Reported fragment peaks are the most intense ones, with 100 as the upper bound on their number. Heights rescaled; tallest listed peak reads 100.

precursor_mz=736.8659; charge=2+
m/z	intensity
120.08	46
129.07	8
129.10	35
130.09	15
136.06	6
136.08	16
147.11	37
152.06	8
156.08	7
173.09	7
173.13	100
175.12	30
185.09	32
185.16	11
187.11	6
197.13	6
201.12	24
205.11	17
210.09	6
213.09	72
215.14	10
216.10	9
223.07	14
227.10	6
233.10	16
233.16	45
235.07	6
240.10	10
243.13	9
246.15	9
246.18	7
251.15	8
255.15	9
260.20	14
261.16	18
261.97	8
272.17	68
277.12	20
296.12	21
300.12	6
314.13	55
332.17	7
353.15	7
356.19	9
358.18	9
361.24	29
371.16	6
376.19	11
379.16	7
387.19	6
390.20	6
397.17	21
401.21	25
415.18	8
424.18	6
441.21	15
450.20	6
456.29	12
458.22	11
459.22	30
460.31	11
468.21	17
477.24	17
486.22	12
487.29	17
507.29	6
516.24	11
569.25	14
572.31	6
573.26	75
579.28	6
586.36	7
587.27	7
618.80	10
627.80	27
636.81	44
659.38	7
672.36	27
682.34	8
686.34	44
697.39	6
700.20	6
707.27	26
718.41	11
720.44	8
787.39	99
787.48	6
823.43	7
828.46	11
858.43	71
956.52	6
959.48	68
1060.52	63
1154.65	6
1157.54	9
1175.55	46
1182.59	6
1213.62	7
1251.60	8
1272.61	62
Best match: SLPDTTATLGDEPR (confidence 0.99)
Modifications: none; Molecular formula: C61H101N17O25; Calculated monoisotopic mass: 1471.7155 Da; Mass error: +1.2 ppm; Bond coverage: 10 of 13; Source protein: Choline kinase alpha (CHKA, P35790); Location: 128-141; Species: Homo sapiens; Measured neutral mass: 1471.717 Da; Cleavage: one end was not made by the enzyme; Stretches of unproven order: S1-L2, A7-L9
Ions assigned: {"y1+": 175.12, "y2+": 272.17, "y3+": 401.21, "y4+": 516.24, "y5+": 573.26, "y8+": 858.43, "y9+": 959.48, "y10+": 1060.52, "y11+": 1175.55, "y12+": 1272.61, "y12++": 636.81, "b2+": 201.12, "y2-NH3+": 255.15, "y11-H2O+": 1157.54, "y11-H2O++": 579.28, "y12-H2O++": 627.80, "a2+": 173.13, "internal TA": 173.09, "internal PD-CO": 185.09, "internal TL-H2O": 197.13, "internal PD": 213.09, "internal TL": 215.14, "internal EP": 227.10, "internal PDT-H2O": 296.12, "internal PDT": 314.13, "internal TLGD": 387.19, "internal PDTT": 415.18, "internal PDTTA": 486.22, "internal PDTTAT": 587.27}

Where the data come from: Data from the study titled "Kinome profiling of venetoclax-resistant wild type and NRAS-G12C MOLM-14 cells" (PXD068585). Derived from Homo sapiens. The sample: strain: MOLM-14; material: cells; genotype: NRAS G12C; extract: multiplexed kinase inhibitor bead enrichment. The peptides come from proteins digested with trypsin. Spectra were recorded on Q Exactive HF using HCD fragmentation.